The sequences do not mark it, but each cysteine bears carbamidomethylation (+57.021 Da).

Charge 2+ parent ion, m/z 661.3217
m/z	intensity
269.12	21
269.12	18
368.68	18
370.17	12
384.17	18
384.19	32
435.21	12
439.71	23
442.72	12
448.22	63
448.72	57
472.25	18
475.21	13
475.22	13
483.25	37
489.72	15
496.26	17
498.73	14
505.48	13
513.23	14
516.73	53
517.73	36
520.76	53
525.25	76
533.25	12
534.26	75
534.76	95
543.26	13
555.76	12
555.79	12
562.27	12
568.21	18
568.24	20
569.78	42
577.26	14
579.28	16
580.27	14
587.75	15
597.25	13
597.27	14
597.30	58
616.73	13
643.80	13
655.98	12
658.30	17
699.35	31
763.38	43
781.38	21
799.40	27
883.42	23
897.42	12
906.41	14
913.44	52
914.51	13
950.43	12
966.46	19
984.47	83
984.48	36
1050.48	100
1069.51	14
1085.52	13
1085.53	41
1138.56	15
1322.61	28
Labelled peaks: 384.19 b4; 483.25 b5; 597.30 b6; 799.40 b8; 913.44 b9; 984.48 b10; 1085.52 b11; 580.27 b6-NH3; 781.38 b8-H2O; 966.46 b10-H2O; 1138.56 b12-H2O
Interpretation: TPANVNTTNATAF
Match confidence: almost certain, 99%
Formula: C56H88N16O21
Bond coverage: 7 of 12
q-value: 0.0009
Organism: Caulobacter vibrioides
Observed mass: 1320.629 Da
Cleavage: one end was not made by the enzyme

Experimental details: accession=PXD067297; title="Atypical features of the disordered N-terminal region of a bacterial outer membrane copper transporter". The specimen is from Caulobacter vibrioides NA1000. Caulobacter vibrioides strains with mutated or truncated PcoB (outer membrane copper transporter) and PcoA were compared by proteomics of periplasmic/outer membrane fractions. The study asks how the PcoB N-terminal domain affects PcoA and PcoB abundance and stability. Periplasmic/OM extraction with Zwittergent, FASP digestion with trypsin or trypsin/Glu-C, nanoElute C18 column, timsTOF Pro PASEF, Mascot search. The protease here was trypsin. Run on timsTOF Pro.